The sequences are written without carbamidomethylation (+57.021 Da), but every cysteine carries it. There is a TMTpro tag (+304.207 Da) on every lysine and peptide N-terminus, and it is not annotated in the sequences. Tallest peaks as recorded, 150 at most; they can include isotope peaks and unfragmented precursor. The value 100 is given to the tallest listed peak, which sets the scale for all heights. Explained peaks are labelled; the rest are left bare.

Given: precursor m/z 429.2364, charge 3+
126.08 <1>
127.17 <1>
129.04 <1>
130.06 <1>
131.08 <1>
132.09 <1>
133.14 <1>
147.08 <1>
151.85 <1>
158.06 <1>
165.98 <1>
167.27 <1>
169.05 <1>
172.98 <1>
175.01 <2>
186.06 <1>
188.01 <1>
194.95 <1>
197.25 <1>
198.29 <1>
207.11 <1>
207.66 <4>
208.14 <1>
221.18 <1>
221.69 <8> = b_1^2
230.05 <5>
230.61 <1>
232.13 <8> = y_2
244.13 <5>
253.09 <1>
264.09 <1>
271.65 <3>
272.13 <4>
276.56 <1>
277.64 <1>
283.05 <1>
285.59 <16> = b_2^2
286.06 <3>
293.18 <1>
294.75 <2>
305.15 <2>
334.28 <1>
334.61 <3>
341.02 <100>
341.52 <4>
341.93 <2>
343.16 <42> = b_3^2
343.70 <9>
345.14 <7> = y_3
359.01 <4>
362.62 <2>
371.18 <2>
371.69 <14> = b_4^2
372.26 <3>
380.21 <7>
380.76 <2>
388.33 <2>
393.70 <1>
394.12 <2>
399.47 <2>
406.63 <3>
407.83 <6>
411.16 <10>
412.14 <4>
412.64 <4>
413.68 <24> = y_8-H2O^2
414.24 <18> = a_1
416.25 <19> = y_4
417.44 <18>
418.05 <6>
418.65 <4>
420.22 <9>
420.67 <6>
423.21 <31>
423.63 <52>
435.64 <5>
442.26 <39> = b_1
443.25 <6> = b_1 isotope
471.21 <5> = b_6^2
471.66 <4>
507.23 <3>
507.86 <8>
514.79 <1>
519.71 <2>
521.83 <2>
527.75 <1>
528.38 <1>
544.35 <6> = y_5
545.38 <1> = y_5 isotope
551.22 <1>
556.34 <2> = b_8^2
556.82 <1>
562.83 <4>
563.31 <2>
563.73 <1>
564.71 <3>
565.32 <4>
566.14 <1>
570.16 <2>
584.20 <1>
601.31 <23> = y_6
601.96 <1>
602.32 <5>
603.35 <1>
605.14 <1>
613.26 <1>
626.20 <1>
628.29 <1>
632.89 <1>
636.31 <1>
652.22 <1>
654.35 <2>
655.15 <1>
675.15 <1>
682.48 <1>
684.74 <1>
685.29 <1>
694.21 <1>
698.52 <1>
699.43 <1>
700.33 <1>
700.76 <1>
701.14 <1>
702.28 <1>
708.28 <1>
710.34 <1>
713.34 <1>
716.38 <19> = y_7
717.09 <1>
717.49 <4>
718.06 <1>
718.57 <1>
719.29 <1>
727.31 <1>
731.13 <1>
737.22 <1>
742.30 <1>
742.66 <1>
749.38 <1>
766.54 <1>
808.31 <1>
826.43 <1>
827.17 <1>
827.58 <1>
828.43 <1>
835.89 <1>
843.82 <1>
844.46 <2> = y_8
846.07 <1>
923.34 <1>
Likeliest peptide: HQDGQALGR [99%]
Elemental formula: C47[13C]7H89N17[15N]2O17
Error: +1.1 ppm
Matched intensity: 38%
Bonds covered: 8 of 8
Precursor neutral mass: 1284.687 Da
Residues the ladder does not order: none

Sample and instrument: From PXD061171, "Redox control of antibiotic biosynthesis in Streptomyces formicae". The sample was obtained from Streptomyces formicae. Sample conditions: material: whole-cell biomass; medium: SFM agar; time: 5 days growth. Protein digestion was performed with trypsin. The spectra come from Orbitrap Eclipse, and fragmentation was by CID. Fragment m/z values are accurate only to about 0.5.